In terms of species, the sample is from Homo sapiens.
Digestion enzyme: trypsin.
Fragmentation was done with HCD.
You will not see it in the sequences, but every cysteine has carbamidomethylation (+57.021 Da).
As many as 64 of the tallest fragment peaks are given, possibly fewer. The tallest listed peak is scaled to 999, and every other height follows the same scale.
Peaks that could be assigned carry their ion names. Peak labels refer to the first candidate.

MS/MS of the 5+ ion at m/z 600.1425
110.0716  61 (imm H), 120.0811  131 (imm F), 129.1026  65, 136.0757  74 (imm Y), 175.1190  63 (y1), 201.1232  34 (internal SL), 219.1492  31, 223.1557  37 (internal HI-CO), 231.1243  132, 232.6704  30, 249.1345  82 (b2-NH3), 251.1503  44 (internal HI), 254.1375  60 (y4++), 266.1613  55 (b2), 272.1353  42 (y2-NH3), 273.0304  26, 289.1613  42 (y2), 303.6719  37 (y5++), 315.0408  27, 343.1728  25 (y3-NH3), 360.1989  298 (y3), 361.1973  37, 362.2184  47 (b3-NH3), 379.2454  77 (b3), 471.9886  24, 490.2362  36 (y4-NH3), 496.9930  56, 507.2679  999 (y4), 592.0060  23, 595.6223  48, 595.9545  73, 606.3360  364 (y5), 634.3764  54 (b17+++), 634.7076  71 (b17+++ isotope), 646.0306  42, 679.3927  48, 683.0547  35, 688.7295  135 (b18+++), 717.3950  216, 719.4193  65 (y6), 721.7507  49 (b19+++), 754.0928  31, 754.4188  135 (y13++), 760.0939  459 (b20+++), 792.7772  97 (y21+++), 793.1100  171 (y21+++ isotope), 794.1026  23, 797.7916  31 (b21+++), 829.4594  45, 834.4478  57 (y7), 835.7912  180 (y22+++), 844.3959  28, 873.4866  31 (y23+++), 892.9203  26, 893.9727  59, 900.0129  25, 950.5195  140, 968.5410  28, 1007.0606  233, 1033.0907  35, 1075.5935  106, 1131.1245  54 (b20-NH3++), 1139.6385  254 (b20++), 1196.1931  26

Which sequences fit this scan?
KHIIEGLRGSLERLQLGYVDIVFANR (confident)

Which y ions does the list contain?
y1, y2, y3, y4, y5, y6, y7, y13, y21, y22 and y23.

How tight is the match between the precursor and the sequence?
The calculated m/z equals 600.1417; accordingly, the error equals +1.4 ppm.

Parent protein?
Voltage-gated potassium channel subunit beta-3 (KCNAB3, O43448), residues 175 to 200.